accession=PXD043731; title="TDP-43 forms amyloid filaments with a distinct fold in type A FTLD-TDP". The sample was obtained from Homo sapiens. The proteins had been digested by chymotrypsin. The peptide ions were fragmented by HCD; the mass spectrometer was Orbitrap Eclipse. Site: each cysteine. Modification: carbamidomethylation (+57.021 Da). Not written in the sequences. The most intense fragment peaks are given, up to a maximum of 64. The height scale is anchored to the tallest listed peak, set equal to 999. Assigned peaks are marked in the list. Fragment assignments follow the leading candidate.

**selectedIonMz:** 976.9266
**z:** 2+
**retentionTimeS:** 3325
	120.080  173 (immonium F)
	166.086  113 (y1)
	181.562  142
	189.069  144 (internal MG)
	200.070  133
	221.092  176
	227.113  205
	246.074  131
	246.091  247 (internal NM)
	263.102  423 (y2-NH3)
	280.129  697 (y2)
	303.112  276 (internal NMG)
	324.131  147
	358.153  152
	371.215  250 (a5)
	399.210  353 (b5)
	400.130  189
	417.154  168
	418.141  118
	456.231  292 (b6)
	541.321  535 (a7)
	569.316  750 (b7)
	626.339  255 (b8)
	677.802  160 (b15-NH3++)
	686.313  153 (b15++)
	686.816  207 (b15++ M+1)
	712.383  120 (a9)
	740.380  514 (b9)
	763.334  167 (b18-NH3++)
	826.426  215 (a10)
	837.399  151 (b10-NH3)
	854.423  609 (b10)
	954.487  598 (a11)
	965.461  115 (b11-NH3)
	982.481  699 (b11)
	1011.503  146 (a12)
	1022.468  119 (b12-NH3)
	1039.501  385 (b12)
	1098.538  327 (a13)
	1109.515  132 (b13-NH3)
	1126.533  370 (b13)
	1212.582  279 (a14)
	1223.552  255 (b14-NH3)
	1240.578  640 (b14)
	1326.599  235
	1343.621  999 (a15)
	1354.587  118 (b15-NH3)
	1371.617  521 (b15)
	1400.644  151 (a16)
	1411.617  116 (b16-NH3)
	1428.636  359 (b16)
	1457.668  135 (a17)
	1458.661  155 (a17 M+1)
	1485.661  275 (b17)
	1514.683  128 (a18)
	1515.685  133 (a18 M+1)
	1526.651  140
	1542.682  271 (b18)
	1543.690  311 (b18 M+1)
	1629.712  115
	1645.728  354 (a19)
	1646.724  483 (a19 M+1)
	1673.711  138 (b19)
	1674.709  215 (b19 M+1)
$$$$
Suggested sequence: RGGGAGLGNNQGSNMGGGMNF
Confidence: almost certain, 99%
Modifications: none; Molecular formula: C76H121N29O28S2; Monoisotopic mass: 1951.8377 Da; Precursor error: +0.5 ppm; Share of listed intensity explained: 88%; Bonds covered: 16 of 20; Neutral mass: 1951.839 Da; Specificity: one end was not made by the enzyme